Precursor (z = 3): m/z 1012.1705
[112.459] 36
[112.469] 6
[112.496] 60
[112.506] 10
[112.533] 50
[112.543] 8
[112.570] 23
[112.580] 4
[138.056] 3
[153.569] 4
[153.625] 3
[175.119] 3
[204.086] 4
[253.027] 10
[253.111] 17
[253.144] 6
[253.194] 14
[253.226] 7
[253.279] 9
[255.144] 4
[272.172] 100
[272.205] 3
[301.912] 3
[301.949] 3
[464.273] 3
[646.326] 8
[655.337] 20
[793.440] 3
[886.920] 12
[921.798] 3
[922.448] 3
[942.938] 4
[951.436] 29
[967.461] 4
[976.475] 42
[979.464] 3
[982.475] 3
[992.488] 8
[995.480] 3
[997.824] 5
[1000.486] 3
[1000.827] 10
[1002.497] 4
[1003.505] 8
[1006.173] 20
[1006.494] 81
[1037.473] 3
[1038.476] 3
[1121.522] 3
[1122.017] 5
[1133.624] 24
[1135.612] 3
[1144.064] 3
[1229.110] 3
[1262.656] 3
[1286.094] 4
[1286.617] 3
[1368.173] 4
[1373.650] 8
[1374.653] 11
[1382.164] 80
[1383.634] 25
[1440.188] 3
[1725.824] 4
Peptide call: HGIRWVVIGDENYGEGSSREHAALEPR
ID confidence: fairly high
Elemental formula: C131H200N42O42 | Monoisotopic mass: 3033.4805 Da | Precursor error: +3.0 ppm | Share of listed intensity explained: 49% | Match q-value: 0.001 | Source protein: Aconitate hydratase, mitochondrial (Aco2, Q99KI0) | Location: 653-679 | Protein's organism: Mus musculus | Measured neutral mass: 3033.490 Da | Residues whose order the peaks leave open: H1-R4, W5-I8, G9-D10, N12-E15, G16-E20, H21-E25
Annotation: y1 175.119 | y2-NH3 255.144 | y2 272.172 | b4 464.273 | y12-H2O++ 646.326 | y12++ 655.337 | y7 793.440 | y16++ 886.920 | y17-NH3++ 942.938 | y17++ 951.436 | prec-H2O+++ 1006.173 | prec-NH3+++ 1006.494 | y19++ 1037.473 | b20++ 1121.522 | b20++ 13C 1122.017 | b10 1133.624 | b11 1262.656 | y23++ 1286.094 | b25-NH3++ 1373.650 | b25++ 1382.164 | y26-H2O++ 1440.188 | b15 1725.824

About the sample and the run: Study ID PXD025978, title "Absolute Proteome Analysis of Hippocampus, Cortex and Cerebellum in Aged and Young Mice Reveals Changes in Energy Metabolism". The sample was sourced from Mus musculus. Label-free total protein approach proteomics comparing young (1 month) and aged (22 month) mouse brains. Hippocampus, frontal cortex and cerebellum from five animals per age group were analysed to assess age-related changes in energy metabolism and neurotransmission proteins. Conditions of this sample: strain: C57BL/10J; extract: SDS lysate, MED FASP LysC and trypsin digest. Proteins were subjected to digestion with trypsin. Spectra from Q Exactive HF, fragmentation method HCD.